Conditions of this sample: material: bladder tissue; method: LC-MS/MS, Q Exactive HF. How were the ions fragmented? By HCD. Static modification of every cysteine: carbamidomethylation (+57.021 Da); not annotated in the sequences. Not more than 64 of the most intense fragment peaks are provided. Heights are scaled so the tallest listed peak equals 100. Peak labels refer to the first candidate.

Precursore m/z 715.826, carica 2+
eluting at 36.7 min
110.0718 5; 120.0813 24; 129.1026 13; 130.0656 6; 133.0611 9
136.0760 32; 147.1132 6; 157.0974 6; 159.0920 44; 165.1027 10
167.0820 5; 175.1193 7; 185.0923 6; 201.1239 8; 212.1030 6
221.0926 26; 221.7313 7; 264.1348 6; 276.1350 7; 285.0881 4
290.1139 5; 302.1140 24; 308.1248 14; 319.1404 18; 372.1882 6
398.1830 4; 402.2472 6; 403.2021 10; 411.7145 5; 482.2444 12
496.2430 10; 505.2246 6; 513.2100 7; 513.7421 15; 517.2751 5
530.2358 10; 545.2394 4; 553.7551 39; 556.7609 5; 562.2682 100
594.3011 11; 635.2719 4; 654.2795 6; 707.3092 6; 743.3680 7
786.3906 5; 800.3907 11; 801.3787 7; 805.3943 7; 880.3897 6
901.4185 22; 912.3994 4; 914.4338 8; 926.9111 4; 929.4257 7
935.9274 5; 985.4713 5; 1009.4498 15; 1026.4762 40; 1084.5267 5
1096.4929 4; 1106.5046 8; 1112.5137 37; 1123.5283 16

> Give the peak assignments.
m/z 133.0611: y1
m/z 136.0760: immonium Y
m/z 157.0974: int(SP-CO)
m/z 159.0920: immonium W
m/z 167.0820: int(SP-H2O)
m/z 185.0923: int(SP)
m/z 212.1030: int(PN)
m/z 221.0926: b2
m/z 290.1139: b3-H2O
m/z 302.1140: y2-NH3
m/z 308.1248: b3
m/z 319.1404: y2
m/z 398.1830: int(PNW)
m/z 505.2246: y8-NH3 2+
m/z 513.2100: y4-NH3
m/z 513.7421: y8 2+
m/z 530.2358: y4
m/z 553.7551: y9-NH3 2+
m/z 556.7609: b10 2+
m/z 562.2682: y9 2+
m/z 594.3011: int(PPQRD)
m/z 707.3092: prec-NH3 2+
m/z 786.3906: b7
m/z 901.4185: b8
m/z 912.3994: y7-NH3
m/z 929.4257: y7
m/z 1009.4498: y8-NH3
m/z 1026.4762: y8
m/z 1106.5046: y9-NH3
m/z 1112.5137: b10
m/z 1123.5283: y9

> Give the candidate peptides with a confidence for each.
YGSPPQRDPNWN - confident, 99%

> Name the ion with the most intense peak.
m/z: 562.2682 | Ion: y9 2+ | Description: the last 9 residues (PPQRDPNWN), charge 2+

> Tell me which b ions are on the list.
b2, b3, b7, b8 and b10.

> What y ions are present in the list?
y1, y2, y4, y7, y8 and y9.

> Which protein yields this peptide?
Protein CASC3 (CASC3, O15234), residues 263 to 274.